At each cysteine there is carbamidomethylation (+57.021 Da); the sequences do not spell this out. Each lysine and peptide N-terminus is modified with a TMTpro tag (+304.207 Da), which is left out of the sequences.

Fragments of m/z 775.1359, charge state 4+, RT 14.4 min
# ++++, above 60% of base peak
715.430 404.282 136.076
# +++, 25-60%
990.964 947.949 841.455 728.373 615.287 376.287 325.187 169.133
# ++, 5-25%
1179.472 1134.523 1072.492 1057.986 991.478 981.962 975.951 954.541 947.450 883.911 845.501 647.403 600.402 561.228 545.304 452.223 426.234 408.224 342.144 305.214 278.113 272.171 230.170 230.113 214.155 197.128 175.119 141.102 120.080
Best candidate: VPVDPATYGQFYGGDSYIILYNYR with a sodium ion in place of a proton (+21.982 Da) (unlocalised)
P(correct): 40%
Close rivals: another sequence or form, probability 60%
Assignments:
* 120.080 = F immonium
* 136.076 = Y immonium
* 169.133 = int. PV-CO
* 175.119 = y1
* 197.128 = int. PV
* 278.113 = int. YN
* 305.214 = tag ion
* 376.287 = a1
* 404.282 = b1
* 452.223 = y3
* 600.402 = b3
* 615.287 = y4
* 715.430 = b4
* 728.373 = y5
* 841.455 = y6
* 947.450 = y15²⁺
* 954.541 = y7
* 975.951 = y16²⁺
* 1134.523 = y19-H2O²⁺

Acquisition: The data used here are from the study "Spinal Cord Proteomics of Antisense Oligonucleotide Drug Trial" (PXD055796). Organism: Homo sapiens. Protease: trypsin. Which instrument and fragmentation? Orbitrap Astral and HCD.